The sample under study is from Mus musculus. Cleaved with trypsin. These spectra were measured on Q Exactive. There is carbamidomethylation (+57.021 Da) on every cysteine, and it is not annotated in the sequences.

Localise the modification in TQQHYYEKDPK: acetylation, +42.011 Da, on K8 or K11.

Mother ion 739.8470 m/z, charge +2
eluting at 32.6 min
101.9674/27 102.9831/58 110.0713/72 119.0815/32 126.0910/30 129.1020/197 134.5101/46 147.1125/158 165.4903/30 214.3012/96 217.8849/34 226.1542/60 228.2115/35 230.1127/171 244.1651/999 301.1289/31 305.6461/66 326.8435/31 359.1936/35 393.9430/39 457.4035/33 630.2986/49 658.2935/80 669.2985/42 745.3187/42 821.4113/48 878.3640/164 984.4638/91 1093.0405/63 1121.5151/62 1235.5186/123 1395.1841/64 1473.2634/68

The evidence from y1 at 147.1125, y2 at 244.1651 and b9 at 1235.5186 fits K8 and not K11. Result: site K8, TQQHYYEK(ac)DPK.

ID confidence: 99%
Fragment ions:
110.0713,imm H
126.0910,imm K(ac)-NH3
129.1020,y1-H2O
147.1125,y1
226.1542,y2-H2O
230.1127,b2
244.1651,y2
301.1289,internal HY
359.1936,y3
630.2986,a5
658.2935,b5
821.4113,y6
984.4638,y7
1121.5151,y8
1235.5186,b9